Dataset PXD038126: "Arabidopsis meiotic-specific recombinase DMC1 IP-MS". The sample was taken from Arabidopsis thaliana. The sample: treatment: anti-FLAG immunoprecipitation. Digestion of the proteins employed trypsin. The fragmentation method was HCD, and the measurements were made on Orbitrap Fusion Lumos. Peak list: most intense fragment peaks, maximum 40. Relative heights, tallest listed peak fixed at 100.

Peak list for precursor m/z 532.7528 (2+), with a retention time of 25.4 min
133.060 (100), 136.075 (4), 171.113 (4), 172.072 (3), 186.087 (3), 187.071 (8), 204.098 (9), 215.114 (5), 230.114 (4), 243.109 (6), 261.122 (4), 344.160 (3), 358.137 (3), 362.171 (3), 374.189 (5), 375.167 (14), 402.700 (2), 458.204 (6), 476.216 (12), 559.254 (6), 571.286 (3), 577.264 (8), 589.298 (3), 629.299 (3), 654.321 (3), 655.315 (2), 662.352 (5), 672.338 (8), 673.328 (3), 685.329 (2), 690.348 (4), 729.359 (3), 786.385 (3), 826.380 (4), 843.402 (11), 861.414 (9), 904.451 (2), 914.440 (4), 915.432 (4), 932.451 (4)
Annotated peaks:
  133.060 y1+
  136.075 imm Y
  171.113 a2+
  172.072 internal-GGG
  186.087 y2-H2O+
  187.071 y2-NH3+
  204.098 y2+
  243.109 y3-H2O+
  261.122 y3+
  344.160 b3-H2O+
  358.137 y5-NH3+
  362.171 b3+
  375.167 y5+
  458.204 b4-H2O+
  476.216 b4+
  559.254 b5-H2O+
  571.286 y7-H2O+
  577.264 b5+
  589.298 y7+
  662.352 a6+
  672.338 b6-H2O+
  673.328 b6-NH3+
  685.329 y8-H2O+
  690.348 b6+
  729.359 b7-H2O+
  786.385 b8-H2O+
  843.402 b9-H2O+
  861.414 b9+
  904.451 a10+
  914.440 b10-H2O+
  915.432 b10-NH3+
  932.451 b10+
Ranked matches:
1) TPYNTLGGGAN (99%)